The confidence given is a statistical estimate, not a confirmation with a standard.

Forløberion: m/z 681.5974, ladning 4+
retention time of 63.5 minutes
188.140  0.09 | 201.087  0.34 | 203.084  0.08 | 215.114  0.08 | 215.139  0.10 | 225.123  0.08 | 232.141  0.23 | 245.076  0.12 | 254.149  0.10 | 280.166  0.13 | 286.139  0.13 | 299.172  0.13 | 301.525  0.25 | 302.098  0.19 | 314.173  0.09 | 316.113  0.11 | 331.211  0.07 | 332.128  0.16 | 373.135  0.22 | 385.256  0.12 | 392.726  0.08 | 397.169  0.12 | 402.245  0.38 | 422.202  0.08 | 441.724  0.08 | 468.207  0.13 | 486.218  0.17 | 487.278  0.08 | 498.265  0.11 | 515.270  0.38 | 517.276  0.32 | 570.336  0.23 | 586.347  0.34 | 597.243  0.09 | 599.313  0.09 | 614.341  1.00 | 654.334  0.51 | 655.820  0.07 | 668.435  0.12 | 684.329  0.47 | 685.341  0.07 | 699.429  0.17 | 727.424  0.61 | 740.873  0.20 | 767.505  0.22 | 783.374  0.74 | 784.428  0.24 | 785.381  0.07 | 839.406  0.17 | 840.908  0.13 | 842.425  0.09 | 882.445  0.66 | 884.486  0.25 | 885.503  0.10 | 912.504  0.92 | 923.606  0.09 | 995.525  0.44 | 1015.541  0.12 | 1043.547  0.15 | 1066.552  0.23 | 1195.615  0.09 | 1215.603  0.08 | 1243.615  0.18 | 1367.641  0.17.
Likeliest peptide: RTWAVLGQMAELGDEALVEHDAVGR
Probability: 99%
Lower-ranked matches: none
Calculated monoisotopic mass: 2722.3497 Da
Cleavages seen: 19 of 24
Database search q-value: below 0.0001
Protein: UDP-N-acetylmuramoyl-tripeptide--D-alanyl-D-alanine ligase (murF, A0ABY6I6N1)
Protein's organism: Streptomyces peucetius
Order taken from the database: R1-A4, A10-E11, G24-R25
Ions assigned: y2 (232.141) | y3 (331.211) | y4 (402.245) | y5 (517.276) | y6 (654.334) | y7 (783.374) | y8 (882.445) | y8^2+ (441.724) | y9 (995.525) | y9^2+ (498.265) | y10 (1066.552) | y11 (1195.615) | y12^2+ (655.820) | y13 (1367.641) | y13^2+ (684.329) | y14^2+ (740.873) | y16^2+ (840.908) | b4 (515.270) | b5 (614.341) | b6 (727.424) | b7^2+ (392.726) | b8 (912.504) | b9 (1043.547) | b11 (1243.615) | y2-NH3 (215.114) | a4 (487.278) | a5 (586.347) | a6 (699.429) | internal AE (201.087) | internal MA (203.084) | internal DE (245.076) | internal LGD (286.139) | internal LGQ (299.172) | internal GDE (302.098) | internal AEL (314.173) | internal DEA (316.113) | internal MAE (332.128) | internal GDEA (373.135)

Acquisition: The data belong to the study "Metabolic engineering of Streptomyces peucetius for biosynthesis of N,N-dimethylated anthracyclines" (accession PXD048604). Taxon: Streptomyces peucetius subsp. caesius. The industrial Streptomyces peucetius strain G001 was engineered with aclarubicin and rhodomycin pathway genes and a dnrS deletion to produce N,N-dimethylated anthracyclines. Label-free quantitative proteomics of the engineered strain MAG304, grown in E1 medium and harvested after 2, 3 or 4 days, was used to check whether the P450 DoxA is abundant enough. Digestion protease: trypsin. The fragmentation method was HCD, and the measurements were made on Q Exactive HF.